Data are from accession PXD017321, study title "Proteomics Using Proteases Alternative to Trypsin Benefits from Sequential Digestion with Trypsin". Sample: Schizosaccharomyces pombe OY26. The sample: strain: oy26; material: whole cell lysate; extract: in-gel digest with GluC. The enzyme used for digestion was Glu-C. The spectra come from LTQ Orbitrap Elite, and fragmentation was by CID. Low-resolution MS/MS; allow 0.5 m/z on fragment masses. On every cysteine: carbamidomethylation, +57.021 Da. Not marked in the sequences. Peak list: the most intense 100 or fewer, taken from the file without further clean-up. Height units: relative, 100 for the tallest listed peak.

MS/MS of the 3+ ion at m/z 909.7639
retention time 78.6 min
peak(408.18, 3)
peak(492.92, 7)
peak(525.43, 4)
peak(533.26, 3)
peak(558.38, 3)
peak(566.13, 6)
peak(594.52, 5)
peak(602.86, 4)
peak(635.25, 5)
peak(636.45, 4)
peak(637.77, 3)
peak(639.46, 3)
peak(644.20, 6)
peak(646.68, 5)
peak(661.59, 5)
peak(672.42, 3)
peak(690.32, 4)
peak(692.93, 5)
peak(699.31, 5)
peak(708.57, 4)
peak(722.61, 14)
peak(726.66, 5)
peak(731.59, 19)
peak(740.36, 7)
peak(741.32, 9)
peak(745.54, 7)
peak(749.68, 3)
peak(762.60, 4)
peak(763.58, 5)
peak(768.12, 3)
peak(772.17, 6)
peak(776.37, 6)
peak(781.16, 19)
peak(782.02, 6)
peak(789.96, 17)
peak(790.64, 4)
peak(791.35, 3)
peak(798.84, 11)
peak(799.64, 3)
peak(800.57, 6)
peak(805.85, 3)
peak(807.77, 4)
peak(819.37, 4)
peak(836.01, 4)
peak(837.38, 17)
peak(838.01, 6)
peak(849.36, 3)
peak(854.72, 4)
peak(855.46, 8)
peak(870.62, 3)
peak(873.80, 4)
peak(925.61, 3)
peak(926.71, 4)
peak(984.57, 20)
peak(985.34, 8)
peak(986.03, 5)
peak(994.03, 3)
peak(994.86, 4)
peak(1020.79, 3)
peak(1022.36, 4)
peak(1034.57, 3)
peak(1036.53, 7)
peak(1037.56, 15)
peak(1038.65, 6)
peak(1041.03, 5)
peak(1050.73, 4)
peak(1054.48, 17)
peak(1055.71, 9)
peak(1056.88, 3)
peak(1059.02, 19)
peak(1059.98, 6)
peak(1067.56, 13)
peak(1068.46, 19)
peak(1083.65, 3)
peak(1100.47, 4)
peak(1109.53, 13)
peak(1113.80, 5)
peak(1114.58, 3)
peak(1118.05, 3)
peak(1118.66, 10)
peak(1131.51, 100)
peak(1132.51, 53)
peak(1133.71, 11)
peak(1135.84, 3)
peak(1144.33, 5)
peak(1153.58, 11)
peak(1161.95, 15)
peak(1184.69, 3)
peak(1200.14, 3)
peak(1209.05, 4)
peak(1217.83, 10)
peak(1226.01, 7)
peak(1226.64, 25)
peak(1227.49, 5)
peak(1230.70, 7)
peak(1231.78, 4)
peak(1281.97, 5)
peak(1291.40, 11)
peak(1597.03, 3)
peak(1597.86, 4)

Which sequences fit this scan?
QYQKLTYEPASSTVPGHVFTSEEE, 0.99

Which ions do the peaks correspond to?
y10 1131.51; y10 M+1 1132.51; b19-NH3++ or b19-H2O++ 1059.02; b14-H2O++ 789.96; b8 1054.48; y16++ 837.38; b8-NH3 1037.56; b21++ 1161.95; b19++ 1067.56; b20-NH3++ or b20-H2O++ 1109.53; b14++ 798.84; y6 741.32; b8-H2O 1036.53; y11 1230.70; b8-NH3 M+1 1038.65; y11 M+1 1231.78; b7 925.61; b18++ 994.03